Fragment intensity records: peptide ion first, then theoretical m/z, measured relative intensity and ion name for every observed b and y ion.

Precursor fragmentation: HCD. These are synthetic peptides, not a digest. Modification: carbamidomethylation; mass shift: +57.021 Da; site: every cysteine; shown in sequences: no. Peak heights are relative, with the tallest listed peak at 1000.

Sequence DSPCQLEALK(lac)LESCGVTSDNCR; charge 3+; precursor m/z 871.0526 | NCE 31
175.12,"1000" <y1>
454.70,"163" <y8 2+>
564.22,"71" <y4>
901.37,"39" <b8>
908.39,"408" <y8>
1076.50,"92" <y18 2+>
1214.57,"101" <b10>

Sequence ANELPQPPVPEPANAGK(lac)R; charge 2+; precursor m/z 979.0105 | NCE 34
175.12,"532" <y1>
186.09,"535" <b2>
315.13,"1000" <b3>
428.21,"239" <b4>
506.26,"103" <y9 2+>
617.34,"49" <y5>
652.85,"809" <y12 2+>
785.43,"533" <y7>
1011.52,"766" <y9>
1110.59,"63" <y10>
1207.64,"179" <y11>
1304.70,"776" <y12>
1529.81,"203" <y14>

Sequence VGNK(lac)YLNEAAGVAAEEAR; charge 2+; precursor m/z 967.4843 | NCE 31
136.07,"140" <imm. Y>
175.12,"623" <y1>
246.16,"380" <y2>
271.14,"119" <b3>
375.20,"302" <y3>
437.22,"31" <y9 2+>
471.26,"688" <b4>
504.24,"250" <y4>
531.27,"64" <b9 2+>
537.26,"99" <y11 2+>
575.28,"337" <y5>
634.32,"323" <b5>
646.32,"807" <y6>
680.35,"18" <b13 2+>
745.38,"159" <y7>
747.40,"279" <b6>
802.41,"908" <y8>
832.42,"22" <y15 2+>
873.44,"741" <y9>
880.43,"12" <b17 2+>
889.44,"32" <y16 2+>
917.95,"37" <y17 2+>
944.48,"1000" <y10>
990.49,"115" <b8>
1061.53,"139" <b9>
1073.52,"389" <y11>
1132.56,"222" <b10>
1187.57,"939" <y12>
1189.58,"139" <b11>
1300.65,"671" <y13>
1359.69,"19" <b13>
1463.71,"636" <y14>
1559.77,"11" <b15>
1663.83,"59" <y15>
1834.89,"7" <y17>

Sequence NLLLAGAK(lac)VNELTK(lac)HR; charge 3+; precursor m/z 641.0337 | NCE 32
175.12,"596" <y1>
228.13,"1000" <b2>
312.18,"346" <y2>
341.22,"931" <b3>
454.30,"89" <b4>
512.29,"92" <y3>
613.34,"256" <y4>
634.85,"181" <y9 2+>
670.37,"476" <y10 2+>
698.88,"225" <y11 2+>
726.43,"269" <y5>
734.40,"587" <y12 2+>
790.94,"567" <y13 2+>
847.48,"396" <y14 2+>
855.47,"251" <y6>
969.51,"487" <y7>
1066.63,"278" <b10>
1068.58,"572" <y8>
1268.70,"30" <y9>
1396.75,"28" <y11>
1467.79,"55" <y12>

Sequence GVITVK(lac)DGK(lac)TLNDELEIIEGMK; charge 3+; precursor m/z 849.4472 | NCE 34
147.11,"302" <y1>
157.10,"289" <b2>
270.18,"338" <b3>
278.15,"125" <y2>
335.17,"726" <y3>
371.23,"453" <b4>
464.22,"849" <y4>
470.30,"197" <b5>
572.32,"59" <b10 2+>
577.30,"899" <y5>
670.41,"116" <b6>
690.39,"736" <y6>
785.44,"133" <b7>
819.43,"1000" <y7>
932.51,"720" <y8>
1042.58,"105" <b9>
1061.55,"391" <y9>
1143.63,"68" <b10>
1176.58,"534" <y10>
1290.62,"804" <y11>
1403.71,"264" <y12>
1504.76,"249" <y13>